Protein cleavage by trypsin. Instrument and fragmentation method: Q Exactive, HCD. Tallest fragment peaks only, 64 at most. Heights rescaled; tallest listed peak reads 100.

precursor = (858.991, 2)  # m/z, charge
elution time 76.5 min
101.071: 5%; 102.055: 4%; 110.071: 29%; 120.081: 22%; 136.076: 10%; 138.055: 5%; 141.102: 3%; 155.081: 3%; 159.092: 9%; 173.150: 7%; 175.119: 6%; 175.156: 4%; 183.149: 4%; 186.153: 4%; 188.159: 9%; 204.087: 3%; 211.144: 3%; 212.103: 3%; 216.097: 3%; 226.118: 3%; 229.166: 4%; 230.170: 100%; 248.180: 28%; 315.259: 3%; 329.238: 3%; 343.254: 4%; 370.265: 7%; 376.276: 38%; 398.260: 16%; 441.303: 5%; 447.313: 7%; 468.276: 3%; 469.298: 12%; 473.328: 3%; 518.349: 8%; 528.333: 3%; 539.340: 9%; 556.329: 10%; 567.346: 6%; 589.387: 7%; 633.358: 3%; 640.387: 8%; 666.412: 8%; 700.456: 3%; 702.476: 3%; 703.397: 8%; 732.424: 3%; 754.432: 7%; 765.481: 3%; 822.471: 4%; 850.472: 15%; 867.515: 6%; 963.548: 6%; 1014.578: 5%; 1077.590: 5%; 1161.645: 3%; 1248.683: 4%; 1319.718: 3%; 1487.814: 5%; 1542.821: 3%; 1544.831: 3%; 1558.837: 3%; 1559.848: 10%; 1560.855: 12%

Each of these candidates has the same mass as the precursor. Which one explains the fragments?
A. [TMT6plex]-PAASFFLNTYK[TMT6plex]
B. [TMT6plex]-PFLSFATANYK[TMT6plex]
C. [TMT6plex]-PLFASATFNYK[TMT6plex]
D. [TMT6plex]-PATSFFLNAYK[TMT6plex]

The answer is A. Count of matched b and y ions: 16 for A, 2 for B, 2 for C and 4 for D.

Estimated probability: 0.99
Fragment ions:
immonium F	120.081
immonium Y	136.076
cleaved tag	230.170
a2	370.265
y1	376.276
b2	398.260
a3	441.303
b3	469.298
a4	528.333
y2	539.340
b4	556.329
y3	640.387
b5	703.397
y4	754.432
a6	822.471
b6	850.472
y5	867.515
b7	963.548
y6	1014.578
b8	1077.590
y7	1161.645
y8	1248.683
y9	1319.718